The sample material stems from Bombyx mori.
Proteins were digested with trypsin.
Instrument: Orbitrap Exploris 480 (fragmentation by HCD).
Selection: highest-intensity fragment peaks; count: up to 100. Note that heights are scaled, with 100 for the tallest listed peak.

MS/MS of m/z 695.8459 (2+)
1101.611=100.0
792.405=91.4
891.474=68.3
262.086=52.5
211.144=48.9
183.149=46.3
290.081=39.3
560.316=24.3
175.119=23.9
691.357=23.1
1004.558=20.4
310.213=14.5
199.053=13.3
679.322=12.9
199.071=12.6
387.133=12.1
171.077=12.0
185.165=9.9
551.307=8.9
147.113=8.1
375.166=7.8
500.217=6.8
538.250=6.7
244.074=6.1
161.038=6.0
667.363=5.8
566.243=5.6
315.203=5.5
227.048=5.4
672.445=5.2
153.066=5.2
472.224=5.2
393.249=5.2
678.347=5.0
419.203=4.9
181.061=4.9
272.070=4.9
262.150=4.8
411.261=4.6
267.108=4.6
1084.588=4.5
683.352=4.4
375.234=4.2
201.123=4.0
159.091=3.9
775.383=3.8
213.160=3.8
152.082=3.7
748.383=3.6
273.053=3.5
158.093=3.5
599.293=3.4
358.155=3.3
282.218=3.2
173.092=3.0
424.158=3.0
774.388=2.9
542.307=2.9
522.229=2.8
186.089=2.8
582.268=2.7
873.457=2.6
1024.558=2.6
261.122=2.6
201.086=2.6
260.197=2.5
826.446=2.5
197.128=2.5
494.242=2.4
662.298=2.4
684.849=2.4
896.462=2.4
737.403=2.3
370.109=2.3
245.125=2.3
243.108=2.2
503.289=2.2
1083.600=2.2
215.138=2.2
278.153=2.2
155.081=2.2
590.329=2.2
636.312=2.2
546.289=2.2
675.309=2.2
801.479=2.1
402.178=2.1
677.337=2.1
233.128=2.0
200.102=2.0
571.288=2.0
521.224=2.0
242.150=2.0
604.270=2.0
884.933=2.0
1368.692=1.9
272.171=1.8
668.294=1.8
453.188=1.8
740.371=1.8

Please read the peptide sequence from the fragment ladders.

The precursor ion at m/z 695.8459 carries charge 2+, so its neutral mass is 1389.677 Da.

y ions in order from the C-terminus, measured from water plus a proton (19.018):
y1 175.119: +156.101 = R
y2 262.150: +87.031 = S
y3 375.234: +113.084 = L/I
y5 560.316: +185.082 = a gap, perhaps A + N, or G + Q
y6 691.357: +131.041 = M
y7 792.405: +101.048 = T
y8 891.474: +99.069 = V
y9 1004.558: +113.084 = L/I
y10 1101.611: +97.053 = P
Between the last y ion and the whole peptide (MH+): 289.07 = a gap, perhaps C(+57.02) + E

The b series goes from the N-terminus, and its starting value is a proton (1.007):
b2 290.081: +289.074 = a gap, perhaps C(+57.02) + E
b3 387.133: +97.052 = P
b4 500.217: +113.084 = L/I
b5 599.293: +99.076 = V

Sequence with mass gaps: [289.074 Da]PLVTM[185.082 Da]LSR. L stands for leucine or isoleucine, which have the same mass.

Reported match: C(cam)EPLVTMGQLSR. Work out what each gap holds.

The gap of 289.074 is C(cam)E, calculated 289.073.
The gap of 185.082 is GQ, calculated 185.080.
Calculated mass 1389.674 Da; observed 1389.677 Da.

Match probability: 0.99
Identified fragments:
y1	175.119
y2	262.150
y3	375.234
y5	560.316
y6	691.357
y7	792.405
y8	891.474
y9	1004.558
y10	1101.611
y10^2+	551.307
b2	290.081
b3	387.133
b4	500.217
b5	599.293
y1-NH3	158.093
y2-NH3	245.125
y5-H2O	542.307
y7-H2O	774.388
y7-NH3	775.383
y8-H2O	873.457
y10-H2O	1083.600
y10-NH3	1084.588
b2-H2O	272.070
a2	262.086
a4	472.224
a5	571.288
internal-PL-CO	183.149
internal-LV-CO	185.165
internal-GQ	186.089
internal-VT	201.123
internal-PL	211.144
internal-LV	213.160
internal-QL	242.150
internal-PLV	310.213
internal-PLVT	411.261